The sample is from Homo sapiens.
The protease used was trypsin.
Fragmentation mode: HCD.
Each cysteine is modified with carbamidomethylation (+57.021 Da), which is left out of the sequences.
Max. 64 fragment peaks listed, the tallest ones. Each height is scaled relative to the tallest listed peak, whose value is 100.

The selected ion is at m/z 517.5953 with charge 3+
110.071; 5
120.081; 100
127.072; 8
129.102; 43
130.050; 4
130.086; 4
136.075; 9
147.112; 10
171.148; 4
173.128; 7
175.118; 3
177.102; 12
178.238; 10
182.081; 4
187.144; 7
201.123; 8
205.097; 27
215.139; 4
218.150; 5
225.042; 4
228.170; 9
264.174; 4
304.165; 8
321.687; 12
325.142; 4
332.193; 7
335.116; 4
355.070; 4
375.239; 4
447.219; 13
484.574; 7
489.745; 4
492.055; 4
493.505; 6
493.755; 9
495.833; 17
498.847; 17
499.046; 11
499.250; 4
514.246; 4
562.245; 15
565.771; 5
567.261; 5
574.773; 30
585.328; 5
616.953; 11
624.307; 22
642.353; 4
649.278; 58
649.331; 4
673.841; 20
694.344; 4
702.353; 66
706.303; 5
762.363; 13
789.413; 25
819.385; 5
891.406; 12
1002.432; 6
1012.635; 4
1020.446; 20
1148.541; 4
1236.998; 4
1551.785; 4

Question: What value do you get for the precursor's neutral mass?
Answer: In daltons, 1549.764, from (m/z − 1.00728) × 3.

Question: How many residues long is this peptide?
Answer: 14 residues long.

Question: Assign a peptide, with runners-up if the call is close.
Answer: FGVVKEEISDDNAK (near certain, 99%)

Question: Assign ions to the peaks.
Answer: 147.112 = y1 | 218.150 = y2 | 332.193 = y3 | 447.219 = y4 | 562.245 = y5 | 649.278 = y6 | 325.142 = y6++ | 762.363 = y7 | 891.406 = y8 | 1020.446 = y9 | 1148.541 = y10 | 574.773 = y10++ | 624.307 = y11++ | 673.841 = y12++ | 702.353 = y13++ | 205.097 = b2 | 304.165 = b3 | 789.413 = b7 | 129.102 = y1-H2O | 130.086 = y1-NH3 | 201.123 = y2-NH3 | 1002.432 = y9-H2O | 565.771 = y10-H2O++ | 321.687 = b6-H2O++ | 177.102 = a2 | 228.170 = internal-VK | 120.081 = imm(F)

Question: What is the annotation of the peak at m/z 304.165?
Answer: m/z: 304.165 | Ion: b3 | Description: the first 3 residues (FGV), charge 1+